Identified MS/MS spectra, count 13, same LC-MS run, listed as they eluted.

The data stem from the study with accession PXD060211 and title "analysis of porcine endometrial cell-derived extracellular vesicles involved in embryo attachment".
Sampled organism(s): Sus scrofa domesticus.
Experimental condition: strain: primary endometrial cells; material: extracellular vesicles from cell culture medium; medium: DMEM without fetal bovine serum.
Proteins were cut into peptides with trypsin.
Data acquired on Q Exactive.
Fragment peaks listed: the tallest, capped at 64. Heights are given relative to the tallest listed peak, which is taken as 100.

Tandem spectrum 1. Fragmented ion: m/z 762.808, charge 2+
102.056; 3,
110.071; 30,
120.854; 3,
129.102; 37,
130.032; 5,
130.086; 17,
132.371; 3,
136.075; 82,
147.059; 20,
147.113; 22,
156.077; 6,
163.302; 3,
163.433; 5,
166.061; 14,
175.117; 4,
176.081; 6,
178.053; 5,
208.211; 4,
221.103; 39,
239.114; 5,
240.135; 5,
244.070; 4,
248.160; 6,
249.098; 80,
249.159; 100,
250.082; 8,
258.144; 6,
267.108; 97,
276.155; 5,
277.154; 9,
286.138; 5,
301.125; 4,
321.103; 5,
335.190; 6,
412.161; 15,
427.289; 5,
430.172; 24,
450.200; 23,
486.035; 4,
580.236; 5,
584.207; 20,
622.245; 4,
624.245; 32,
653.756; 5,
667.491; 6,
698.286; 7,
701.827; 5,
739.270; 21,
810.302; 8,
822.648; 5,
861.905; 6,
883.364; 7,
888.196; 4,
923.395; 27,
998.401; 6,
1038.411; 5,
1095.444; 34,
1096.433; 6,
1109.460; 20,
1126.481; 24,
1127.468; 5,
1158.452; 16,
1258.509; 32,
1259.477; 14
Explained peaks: {"147.113": "y1 +K", "276.155": "y2 +E", "450.200": "y3 +C[+71.0371]", "624.245": "y4 +C[+71.0371]", "739.270": "y5 +D", "923.395": "y7 +LA", "1095.444": "y9 +GD", "1258.509": "y10 +Y", "698.286": "y11²⁺ +H", "267.108": "b2 +EH", "430.172": "b3 +Y", "129.102": "y1-H2O", "130.086": "y1-NH3", "258.144": "y2-H2O", "249.098": "b2-H2O", "412.161": "b3-H2O", "584.207": "b5-H2O", "883.364": "b8-H2O", "102.056": "a1", "239.114": "a2", "286.138": "internal GDL", "110.071": "imm(H)", "136.075": "imm(Y)"}
ID: EHYGDLADC[+71.0371]C[+71.0371]EK
Probability correct: 90%
Neutral mass: 1523.601 Da

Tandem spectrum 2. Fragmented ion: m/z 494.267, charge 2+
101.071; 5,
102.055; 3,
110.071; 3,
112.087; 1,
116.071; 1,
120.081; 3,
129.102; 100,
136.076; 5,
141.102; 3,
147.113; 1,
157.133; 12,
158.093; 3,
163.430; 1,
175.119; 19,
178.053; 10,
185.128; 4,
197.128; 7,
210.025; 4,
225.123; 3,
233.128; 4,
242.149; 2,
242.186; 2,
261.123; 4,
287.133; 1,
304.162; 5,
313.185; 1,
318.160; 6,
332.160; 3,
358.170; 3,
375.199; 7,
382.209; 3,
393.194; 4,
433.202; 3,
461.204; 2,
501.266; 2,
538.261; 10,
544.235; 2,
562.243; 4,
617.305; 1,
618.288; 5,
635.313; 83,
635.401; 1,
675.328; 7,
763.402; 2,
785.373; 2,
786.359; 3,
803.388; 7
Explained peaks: {"175.119": "y1 +R", "304.162": "y2 +E", "375.199": "y3 +A", "538.261": "y4 +Y", "635.313": "y5 +P", "318.160": "y5²⁺", "763.402": "y6 +K", "382.209": "y6²⁺", "225.123": "b2 +(-17.03)-QL", "158.093": "y1-NH3", "287.133": "y2-NH3", "358.170": "y3-NH3", "261.123": "y4-NH3²⁺", "617.305": "y5-H2O", "618.288": "y5-NH3", "197.128": "a2", "242.186": "internal LK", "332.160": "internal PYA", "461.204": "internal PYAE", "101.071": "imm(Q)", "102.055": "imm(E)", "112.087": "imm(R-NH3)", "136.076": "imm(Y)"}
ID: (-17.03)-QLKPYAER
Probability correct: 99%
Chemical formula: C45H70N12O13
Calculated monoisotopic mass: 986.5185 Da
Explained intensity: 50%
Neutral mass: 986.519 Da

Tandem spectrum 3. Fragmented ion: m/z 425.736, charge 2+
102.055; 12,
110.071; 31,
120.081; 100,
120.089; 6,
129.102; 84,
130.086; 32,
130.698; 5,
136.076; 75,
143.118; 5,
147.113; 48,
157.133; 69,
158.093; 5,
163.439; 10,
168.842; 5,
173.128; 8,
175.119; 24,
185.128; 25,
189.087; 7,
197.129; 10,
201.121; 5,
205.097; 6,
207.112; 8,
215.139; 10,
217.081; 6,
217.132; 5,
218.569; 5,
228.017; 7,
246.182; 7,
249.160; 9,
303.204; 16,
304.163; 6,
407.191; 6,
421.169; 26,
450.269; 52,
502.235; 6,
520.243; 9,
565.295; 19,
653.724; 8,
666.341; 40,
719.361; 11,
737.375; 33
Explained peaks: {"147.113": "y1 +K", "246.182": "y2 +V", "303.204": "y3 +G", "450.269": "y4 +F", "565.295": "y5 +D", "666.341": "y6 +T", "737.375": "y7 +A", "185.128": "b2 +LA", "129.102": "y1-H2O", "130.086": "y1-NH3", "719.361": "y7-H2O", "157.133": "a2", "189.087": "internal TD-CO", "205.097": "internal FG", "217.081": "internal TD", "304.163": "internal FGV", "421.169": "internal TDFG", "120.081": "imm(F)"}
ID: LATDFGVK
Probability correct: 99%
Chemical formula: C39H63N9O12
Calculated monoisotopic mass: 849.4596 Da
Explained intensity: 68%
Neutral mass: 849.457 Da

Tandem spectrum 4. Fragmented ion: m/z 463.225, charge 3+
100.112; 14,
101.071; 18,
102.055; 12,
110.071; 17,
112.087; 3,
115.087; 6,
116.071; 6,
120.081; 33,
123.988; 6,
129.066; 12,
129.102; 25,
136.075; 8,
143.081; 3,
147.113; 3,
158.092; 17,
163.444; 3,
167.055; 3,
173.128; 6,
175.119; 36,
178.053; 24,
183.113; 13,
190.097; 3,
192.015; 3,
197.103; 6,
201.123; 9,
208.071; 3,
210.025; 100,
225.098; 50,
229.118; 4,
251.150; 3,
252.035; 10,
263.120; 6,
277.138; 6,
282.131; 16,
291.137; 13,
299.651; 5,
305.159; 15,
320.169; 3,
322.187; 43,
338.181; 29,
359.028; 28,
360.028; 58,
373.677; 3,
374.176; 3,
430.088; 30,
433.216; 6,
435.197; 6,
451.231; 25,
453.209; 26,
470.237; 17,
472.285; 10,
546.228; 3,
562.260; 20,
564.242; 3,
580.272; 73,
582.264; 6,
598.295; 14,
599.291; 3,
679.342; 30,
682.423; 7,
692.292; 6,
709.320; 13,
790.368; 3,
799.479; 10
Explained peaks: {"175.119": "y1 +R", "322.187": "y2 +F", "451.231": "y3 +E", "580.272": "y4 +E", "679.342": "y5 +V", "225.098": "b2 +SH", "338.181": "b3 +L", "453.209": "b4 +D", "291.137": "b5²⁺ +Q", "709.320": "b6 +Q", "158.092": "y1-NH3", "305.159": "y2-NH3", "433.216": "y3-H2O", "562.260": "y4-H2O", "790.368": "y6-NH3", "320.169": "b3-H2O", "435.197": "b4-H2O", "564.242": "b5-NH3", "282.131": "b5-H2O²⁺", "692.292": "b6-NH3", "197.103": "a2", "201.123": "internal LD-CO", "229.118": "internal LD", "251.150": "internal HL", "101.071": "imm(Q)", "102.055": "imm(E)", "110.071": "imm(H)", "112.087": "imm(R-NH3)", "120.081": "imm(F)"}
ID: SHLDQQVEEFR
Probability correct: 99%
Chemical formula: C59H90N18O21
Calculated monoisotopic mass: 1386.6528 Da
Explained intensity: 54%
Neutral mass: 1386.653 Da

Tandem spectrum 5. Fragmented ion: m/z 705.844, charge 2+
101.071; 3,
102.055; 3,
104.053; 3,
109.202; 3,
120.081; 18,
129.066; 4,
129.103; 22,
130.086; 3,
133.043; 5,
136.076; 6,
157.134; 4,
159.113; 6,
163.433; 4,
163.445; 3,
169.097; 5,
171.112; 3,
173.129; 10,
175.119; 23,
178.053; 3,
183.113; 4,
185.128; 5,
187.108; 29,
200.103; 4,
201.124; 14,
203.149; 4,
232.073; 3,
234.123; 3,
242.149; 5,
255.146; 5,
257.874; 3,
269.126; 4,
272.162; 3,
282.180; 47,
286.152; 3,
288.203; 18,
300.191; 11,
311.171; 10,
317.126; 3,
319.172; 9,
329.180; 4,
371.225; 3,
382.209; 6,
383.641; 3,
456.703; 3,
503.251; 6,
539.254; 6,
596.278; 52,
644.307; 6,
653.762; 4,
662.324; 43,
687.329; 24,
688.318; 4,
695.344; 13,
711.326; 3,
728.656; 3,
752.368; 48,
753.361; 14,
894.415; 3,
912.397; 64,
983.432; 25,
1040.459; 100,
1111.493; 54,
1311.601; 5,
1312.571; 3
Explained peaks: {"175.119": "y1 +R", "319.172": "y3 +GS", "539.254": "y5 +GY", "596.278": "y6 +G", "695.344": "y7 +V", "752.368": "y8 +G", "1111.493": "y12", "1311.601": "y14 +SL", "187.108": "b2 +VS", "300.191": "b3 +L", "169.097": "b2-H2O", "282.180": "b3-H2O", "159.113": "a2", "136.076": "imm(Y)"}
ID: VSLGGAC[+71.0371]GVGGYGSR
Probability correct: 90%
Neutral mass: 1409.673 Da

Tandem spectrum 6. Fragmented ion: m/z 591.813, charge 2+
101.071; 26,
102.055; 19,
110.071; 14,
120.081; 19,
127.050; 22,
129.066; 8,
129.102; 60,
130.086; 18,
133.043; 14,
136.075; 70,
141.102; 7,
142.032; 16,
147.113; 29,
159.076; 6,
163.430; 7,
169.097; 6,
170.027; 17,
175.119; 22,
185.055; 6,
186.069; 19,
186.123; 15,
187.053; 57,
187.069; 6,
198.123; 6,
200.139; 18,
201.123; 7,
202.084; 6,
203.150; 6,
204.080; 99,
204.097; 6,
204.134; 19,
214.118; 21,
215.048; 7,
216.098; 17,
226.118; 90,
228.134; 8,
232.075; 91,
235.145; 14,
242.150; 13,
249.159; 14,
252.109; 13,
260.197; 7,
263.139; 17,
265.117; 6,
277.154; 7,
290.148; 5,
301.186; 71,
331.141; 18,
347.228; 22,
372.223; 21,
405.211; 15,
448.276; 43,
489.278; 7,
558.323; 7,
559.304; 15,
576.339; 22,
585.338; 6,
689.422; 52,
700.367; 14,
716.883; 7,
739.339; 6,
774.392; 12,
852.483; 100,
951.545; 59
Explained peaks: {"147.113": "y1 +K", "260.197": "y2 +L", "347.228": "y3 +S", "448.276": "y4 +T", "576.339": "y5 +Q", "689.422": "y6 +L", "852.483": "y7 +Y", "951.545": "y8 +V", "232.075": "b2 +GC[+71.0371]", "331.141": "b3 +V", "129.102": "y1-H2O", "130.086": "y1-NH3", "558.323": "y5-H2O", "559.304": "y5-NH3", "204.080": "a2", "201.123": "internal SL", "235.145": "internal VY-CO", "242.150": "internal LQ", "249.159": "internal YL-CO", "263.139": "internal VY", "277.154": "internal YL", "405.211": "internal YLQ", "101.071": "imm(Q)", "136.075": "imm(Y)"}
ID: GC[+71.0371]VYLQTSLK
Probability correct: 90%
Neutral mass: 1181.611 Da

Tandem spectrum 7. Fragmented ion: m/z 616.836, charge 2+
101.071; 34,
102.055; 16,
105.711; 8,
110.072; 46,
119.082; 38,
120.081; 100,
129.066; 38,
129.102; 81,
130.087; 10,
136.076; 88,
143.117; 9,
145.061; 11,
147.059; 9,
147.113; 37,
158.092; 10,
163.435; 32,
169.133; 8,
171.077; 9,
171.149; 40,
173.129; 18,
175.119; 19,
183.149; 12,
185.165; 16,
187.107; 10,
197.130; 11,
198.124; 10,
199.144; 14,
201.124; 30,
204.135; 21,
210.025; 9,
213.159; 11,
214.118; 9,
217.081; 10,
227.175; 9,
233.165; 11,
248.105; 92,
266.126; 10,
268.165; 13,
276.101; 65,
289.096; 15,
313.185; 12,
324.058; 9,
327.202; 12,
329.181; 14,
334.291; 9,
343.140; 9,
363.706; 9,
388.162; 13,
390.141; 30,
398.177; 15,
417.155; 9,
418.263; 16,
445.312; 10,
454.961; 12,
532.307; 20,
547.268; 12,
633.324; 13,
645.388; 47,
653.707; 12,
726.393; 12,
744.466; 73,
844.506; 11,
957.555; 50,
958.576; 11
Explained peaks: {"147.113": "y1 +K", "204.135": "y2 +G", "418.263": "y4 +TL", "532.307": "y5 +N", "645.388": "y6 +I", "744.466": "y7 +V", "957.555": "y9 +NV", "276.101": "b2 +TC[+71.0371]", "390.141": "b3 +N", "129.102": "y1-H2O", "130.087": "y1-NH3", "187.107": "y2-NH3", "248.105": "a2", "313.185": "internal NVV", "327.202": "internal VIN", "329.181": "internal INT", "388.162": "internal C[+71.0371]NV"}
ID: TC[+71.0371]NVVINTLGK
Probability correct: 90%
Neutral mass: 1231.657 Da

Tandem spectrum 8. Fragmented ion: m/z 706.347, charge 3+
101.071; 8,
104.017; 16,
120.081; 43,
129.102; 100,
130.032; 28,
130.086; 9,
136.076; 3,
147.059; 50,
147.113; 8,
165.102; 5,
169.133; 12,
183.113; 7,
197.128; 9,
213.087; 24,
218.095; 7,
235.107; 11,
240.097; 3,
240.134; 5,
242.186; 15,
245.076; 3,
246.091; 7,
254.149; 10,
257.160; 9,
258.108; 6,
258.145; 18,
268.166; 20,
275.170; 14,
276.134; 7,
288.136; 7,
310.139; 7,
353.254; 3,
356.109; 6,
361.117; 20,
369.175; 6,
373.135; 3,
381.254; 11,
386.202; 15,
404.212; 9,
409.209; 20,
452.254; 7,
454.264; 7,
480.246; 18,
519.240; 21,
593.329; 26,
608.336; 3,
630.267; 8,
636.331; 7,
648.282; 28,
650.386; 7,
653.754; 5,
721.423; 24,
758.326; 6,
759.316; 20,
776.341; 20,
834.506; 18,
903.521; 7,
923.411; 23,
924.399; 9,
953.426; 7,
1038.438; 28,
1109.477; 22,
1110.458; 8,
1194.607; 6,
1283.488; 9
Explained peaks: {"147.113": "y1 +K", "275.170": "y2 +Q", "404.212": "y3 +E", "519.240": "y4 +D", "648.282": "y5 +E", "776.341": "y6 +Q", "923.411": "y7 +F", "1038.438": "y8 +D", "1109.477": "y9 +A", "242.186": "b2 +LK", "454.264": "b4 +PD", "650.386": "b6 +PV", "721.423": "b7 +A", "834.506": "b8 +L", "1194.607": "b11 +C[+71.0371]AD", "129.102": "y1-H2O", "130.086": "y1-NH3", "257.160": "y2-H2O", "258.145": "y2-NH3", "386.202": "y3-H2O", "630.267": "y5-H2O", "758.326": "y6-H2O", "759.316": "y6-NH3", "169.133": "internal PV-CO", "197.128": "internal PV", "213.087": "internal PD", "218.095": "internal C[+71.0371]A-CO", "240.097": "internal QE-H2O", "245.076": "internal ED", "246.091": "internal C[+71.0371]A", "258.108": "internal QE", "268.166": "internal PVA", "276.134": "internal FQ", "288.136": "internal LC[+71.0371]", "310.139": "internal PDP", "361.117": "internal C[+71.0371]AD", "373.135": "internal QED", "409.209": "internal PDPV", "480.246": "internal PDPVA", "593.329": "internal PDPVAL", "101.071": "imm(Q)", "120.081": "imm(F)"}
ID: LKPDPVALC[+71.0371]ADFQEDEQK
Probability correct: 90%
Neutral mass: 2116.019 Da

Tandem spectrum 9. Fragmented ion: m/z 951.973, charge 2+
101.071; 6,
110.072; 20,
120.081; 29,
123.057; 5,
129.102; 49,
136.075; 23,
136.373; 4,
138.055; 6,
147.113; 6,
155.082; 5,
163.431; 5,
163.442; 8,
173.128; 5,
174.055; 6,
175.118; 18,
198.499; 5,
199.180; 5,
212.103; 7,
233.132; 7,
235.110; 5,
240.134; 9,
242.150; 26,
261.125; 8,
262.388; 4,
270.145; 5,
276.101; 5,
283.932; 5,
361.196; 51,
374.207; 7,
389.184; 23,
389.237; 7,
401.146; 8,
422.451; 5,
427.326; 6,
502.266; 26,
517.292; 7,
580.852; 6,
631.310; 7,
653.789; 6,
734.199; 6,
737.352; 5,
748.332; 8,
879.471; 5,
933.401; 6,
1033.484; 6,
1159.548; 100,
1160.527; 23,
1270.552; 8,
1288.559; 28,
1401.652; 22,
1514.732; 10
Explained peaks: {"175.118": "y1 +R", "361.196": "y2 +W", "748.332": "y6", "1159.548": "y10", "1401.652": "y12 +LE", "1514.732": "y13 +L", "242.150": "b2 +LQ", "389.184": "b3 +M(+15.99)", "502.266": "b4 +L", "1270.552": "y11-H2O", "212.103": "internal PN", "233.132": "internal M(+15.99)L-CO", "261.125": "internal M(+15.99)L", "276.101": "internal QM(+15.99)", "374.207": "internal M(+15.99)LL", "101.071": "imm(Q)"}
ID: LQM(+15.99)LLEPNSITGNDWR
Probability correct: 90%
Chemical formula: C82H131N23O27S
Calculated monoisotopic mass: 1901.9305 Da
Explained intensity: 49%
Neutral mass: 1901.931 Da

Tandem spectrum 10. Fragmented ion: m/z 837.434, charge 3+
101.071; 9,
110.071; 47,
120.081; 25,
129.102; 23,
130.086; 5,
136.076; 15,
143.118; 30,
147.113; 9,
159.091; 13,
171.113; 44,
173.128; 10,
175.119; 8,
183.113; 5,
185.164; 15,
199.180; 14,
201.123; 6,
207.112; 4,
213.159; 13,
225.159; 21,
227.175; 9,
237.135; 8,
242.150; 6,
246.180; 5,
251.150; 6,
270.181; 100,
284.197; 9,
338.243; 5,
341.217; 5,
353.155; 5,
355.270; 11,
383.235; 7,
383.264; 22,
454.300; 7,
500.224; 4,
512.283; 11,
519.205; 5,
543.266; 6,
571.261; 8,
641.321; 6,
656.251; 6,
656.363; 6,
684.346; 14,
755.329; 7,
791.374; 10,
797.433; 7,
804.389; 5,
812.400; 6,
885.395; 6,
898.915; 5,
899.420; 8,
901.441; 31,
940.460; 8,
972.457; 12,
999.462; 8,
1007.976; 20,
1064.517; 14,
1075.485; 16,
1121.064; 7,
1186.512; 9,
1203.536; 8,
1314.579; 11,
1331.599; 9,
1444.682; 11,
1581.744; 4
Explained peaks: {"147.113": "y1 +K", "246.180": "y2 +V", "383.235": "y3 +H", "512.283": "y4 +E", "641.321": "y5 +E", "804.389": "y6 +Y", "901.441": "y7 +P", "1075.485": "y8 +C[+71.0371]", "1203.536": "y9 +Q", "1331.599": "y10 +Q", "1444.682": "y11 +L", "1581.744": "y12 +H", "791.374": "y12²⁺", "898.915": "y14²⁺ +SQ", "972.457": "y15²⁺ +F", "1007.976": "y16²⁺ +A", "1121.064": "y18²⁺ +LI", "171.113": "b2 +GL", "270.181": "b3 +V", "383.264": "b4 +L", "1064.517": "b18²⁺", "129.102": "y1-H2O", "130.086": "y1-NH3", "1186.512": "y9-NH3", "1314.579": "y10-NH3", "999.462": "y16-NH3²⁺", "143.118": "a2", "355.270": "a4", "185.164": "internal LV-CO", "199.180": "internal LI-CO", "213.159": "internal LV", "227.175": "internal LI", "237.135": "internal HV", "242.150": "internal LQ", "251.150": "internal HL", "353.155": "internal SQH", "500.224": "internal FSQH", "519.205": "internal PYEE", "755.329": "internal PYEEHV", "101.071": "imm(Q)", "110.071": "imm(H)", "120.081": "imm(F)", "136.076": "imm(Y)", "899.420": "y14²⁺ isotope"}
ID: GLVLIAFSQHLQQC[+71.0371]PYEEHVK
Probability correct: 90%
Neutral mass: 2509.280 Da

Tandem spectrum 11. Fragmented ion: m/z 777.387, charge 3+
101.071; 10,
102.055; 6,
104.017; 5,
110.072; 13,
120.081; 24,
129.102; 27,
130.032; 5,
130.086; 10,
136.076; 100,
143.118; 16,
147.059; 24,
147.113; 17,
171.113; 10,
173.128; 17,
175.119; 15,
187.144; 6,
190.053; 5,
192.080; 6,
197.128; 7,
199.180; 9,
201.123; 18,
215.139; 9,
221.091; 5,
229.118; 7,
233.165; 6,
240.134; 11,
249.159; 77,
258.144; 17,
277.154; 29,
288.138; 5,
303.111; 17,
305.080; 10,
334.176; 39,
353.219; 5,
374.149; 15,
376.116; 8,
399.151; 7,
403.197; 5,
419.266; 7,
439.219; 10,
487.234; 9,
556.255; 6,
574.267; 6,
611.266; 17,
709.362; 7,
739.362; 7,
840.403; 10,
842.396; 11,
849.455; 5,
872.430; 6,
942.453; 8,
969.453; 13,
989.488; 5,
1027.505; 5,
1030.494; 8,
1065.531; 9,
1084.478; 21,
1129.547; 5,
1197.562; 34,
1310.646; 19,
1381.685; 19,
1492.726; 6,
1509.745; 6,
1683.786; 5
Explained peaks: {"147.113": "y1 +K", "439.219": "y3 +YE", "611.266": "y5 +GD", "739.362": "y6 +K", "840.403": "y7 +T", "969.453": "y8 +E", "1084.478": "y9 +D", "1197.562": "y10 +L", "1310.646": "y11 +I", "1381.685": "y12 +A", "1509.745": "y13 +Q", "1683.786": "y14 +C[+71.0371]", "842.396": "y14²⁺", "942.453": "y16²⁺ +SL", "1027.505": "y18²⁺ +GI", "277.154": "b2 +LY", "334.176": "b3 +G", "129.102": "y1-H2O", "130.086": "y1-NH3", "258.144": "y2-H2O", "1492.726": "y13-NH3", "249.159": "a2", "143.118": "internal GI-CO", "171.113": "internal GI", "173.128": "internal IS-CO", "201.123": "internal IS", "221.091": "internal YG", "229.118": "internal LD", "288.138": "internal LC[+71.0371]", "303.111": "internal C[+71.0371]Q", "374.149": "internal C[+71.0371]QA", "487.234": "internal LC[+71.0371]QA", "101.071": "imm(Q)", "102.055": "imm(E)", "136.076": "imm(Y)"}
ID: LYGISLC[+71.0371]QAILDETKGDYEK
Probability correct: 90%
Protein match: Annexin A1 (ANXA1, P19619)
Residues: 318-337
Neutral mass: 2329.139 Da

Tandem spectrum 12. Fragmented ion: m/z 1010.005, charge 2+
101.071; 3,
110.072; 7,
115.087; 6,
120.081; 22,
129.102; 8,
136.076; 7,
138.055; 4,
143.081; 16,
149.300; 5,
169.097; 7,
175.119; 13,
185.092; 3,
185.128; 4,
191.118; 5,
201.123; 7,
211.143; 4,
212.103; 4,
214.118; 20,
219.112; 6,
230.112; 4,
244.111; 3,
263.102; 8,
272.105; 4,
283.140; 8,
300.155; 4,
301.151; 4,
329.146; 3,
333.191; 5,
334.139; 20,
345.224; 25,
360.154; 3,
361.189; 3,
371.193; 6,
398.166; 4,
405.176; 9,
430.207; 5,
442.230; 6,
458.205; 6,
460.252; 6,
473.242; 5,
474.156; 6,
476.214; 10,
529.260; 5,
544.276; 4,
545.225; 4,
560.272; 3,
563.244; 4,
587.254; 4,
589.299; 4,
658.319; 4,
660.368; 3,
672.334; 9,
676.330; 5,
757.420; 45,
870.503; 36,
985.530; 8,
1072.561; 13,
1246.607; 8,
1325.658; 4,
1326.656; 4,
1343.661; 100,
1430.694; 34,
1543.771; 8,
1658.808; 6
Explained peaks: {"175.119": "y1 +R", "345.224": "y3 +AV", "460.252": "y4 +D", "660.368": "y6 +SL", "757.420": "y7 +P", "870.503": "y8 +L", "985.530": "y9 +D", "1072.561": "y10 +S", "1246.607": "y11 +C[+71.0371]", "1343.661": "y12 +P", "672.334": "y12²⁺", "1430.694": "y13 +S", "1543.771": "y14 +L", "1658.808": "y15 +D", "143.081": "b2 +AA", "214.118": "b3 +A", "361.189": "b4 +F", "476.214": "b5 +D", "589.299": "b6 +L", "676.330": "b7 +S", "1325.658": "y12-H2O", "458.205": "b5-H2O", "658.319": "b7-H2O", "115.087": "a2", "333.191": "a4", "185.092": "internal SP", "191.118": "internal AF-CO", "201.123": "internal LS", "211.143": "internal LP", "219.112": "internal AF", "244.111": "internal PC[+71.0371]-CO", "263.102": "internal FD", "272.105": "internal PC[+71.0371]", "300.155": "internal LDA", "334.139": "internal AFD", "405.176": "internal AAFD", "120.081": "imm(F)", "1326.656": "y12-H2O isotope"}
ID: AAAFDLSPC[+71.0371]SDLPSLDAVR
Probability correct: 90%
Neutral mass: 2017.995 Da

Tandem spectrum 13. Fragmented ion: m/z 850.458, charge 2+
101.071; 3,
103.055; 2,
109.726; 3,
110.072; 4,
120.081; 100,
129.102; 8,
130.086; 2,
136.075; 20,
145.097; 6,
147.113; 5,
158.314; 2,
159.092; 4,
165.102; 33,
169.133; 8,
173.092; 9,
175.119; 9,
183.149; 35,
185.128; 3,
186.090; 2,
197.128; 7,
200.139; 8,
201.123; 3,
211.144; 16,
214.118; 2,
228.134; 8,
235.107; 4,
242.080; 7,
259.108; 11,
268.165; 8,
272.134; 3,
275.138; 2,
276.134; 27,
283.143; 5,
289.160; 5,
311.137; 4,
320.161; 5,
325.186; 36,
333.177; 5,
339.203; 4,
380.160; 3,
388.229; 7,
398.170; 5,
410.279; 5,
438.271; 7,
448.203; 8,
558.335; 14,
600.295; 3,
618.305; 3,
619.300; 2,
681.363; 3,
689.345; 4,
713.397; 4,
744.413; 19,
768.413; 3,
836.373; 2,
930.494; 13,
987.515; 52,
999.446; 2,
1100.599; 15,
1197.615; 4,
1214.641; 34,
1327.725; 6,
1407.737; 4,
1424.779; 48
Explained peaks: {"175.119": "y1 +R", "289.160": "y2 +N", "388.229": "y3 +V", "558.335": "y5 +GI", "744.413": "y6 +W", "930.494": "y7 +W", "987.515": "y8 +G", "1100.599": "y9 +I", "1214.641": "y10 +N", "1327.725": "y11 +I", "1424.779": "y12 +P", "276.134": "b2 +FQ", "713.397": "b6", "272.134": "y2-NH3", "1197.615": "y10-NH3", "768.413": "y13-NH3²⁺", "259.108": "b2-NH3", "183.149": "internal PI-CO", "200.139": "internal IN-CO", "211.144": "internal PI", "214.118": "internal VN", "228.134": "internal IN", "325.186": "internal PIN", "339.203": "internal QPI", "438.271": "internal PINI", "101.071": "imm(Q)", "120.081": "imm(F)", "159.092": "imm(W)"}
ID: FQPINIGWWGIVNR
Probability correct: 99%
Chemical formula: C82H118N22O18
Calculated monoisotopic mass: 1698.8994 Da
Explained intensity: 71%
Neutral mass: 1698.901 Da